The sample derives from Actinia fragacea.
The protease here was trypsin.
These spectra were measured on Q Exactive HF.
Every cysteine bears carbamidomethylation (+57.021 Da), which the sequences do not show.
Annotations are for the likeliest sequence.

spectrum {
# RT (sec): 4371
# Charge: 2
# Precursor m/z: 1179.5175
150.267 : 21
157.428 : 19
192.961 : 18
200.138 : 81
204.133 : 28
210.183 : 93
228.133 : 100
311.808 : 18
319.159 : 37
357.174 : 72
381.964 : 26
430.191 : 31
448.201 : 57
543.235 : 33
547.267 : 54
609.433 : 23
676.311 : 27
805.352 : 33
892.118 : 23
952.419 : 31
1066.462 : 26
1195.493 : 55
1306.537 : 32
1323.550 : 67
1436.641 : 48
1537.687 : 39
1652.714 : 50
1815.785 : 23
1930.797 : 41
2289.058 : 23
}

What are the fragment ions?
y2 +GK 204.133; y3 +D 319.159; y4 +E 448.201; y5 +V 547.267; y6 +E 676.311; y7 +E 805.352; y8 +F 952.419; y9 +N 1066.462; y10 +E 1195.493; y11 +Q 1323.550; y12 +L 1436.641; y13 +T 1537.687; y14 +D 1652.714; y15 +Y 1815.785; y16 +D 1930.797; b2 +NL 228.133; b3 +E 357.174; b5 +AD 543.235; y4-H2O 430.191; y11-NH3 1306.537; a2 200.138

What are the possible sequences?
{"NLEADYDTLQENFEEVEDGK": 0.99}

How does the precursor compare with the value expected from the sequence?
By calculation the m/z is 1179.5164, which means an error of +0.9 ppm.

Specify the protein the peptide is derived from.
Myosin heavy chain, striated muscle-like isoform X1 (LOC116299520, A0A6P8IE54, Actinia tenebrosa), residues 1325 to 1344.

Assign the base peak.
That's b2 at m/z 228.133, in other words the first 2 residues (NL), charge 1+.

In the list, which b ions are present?
b2, b3 and b5.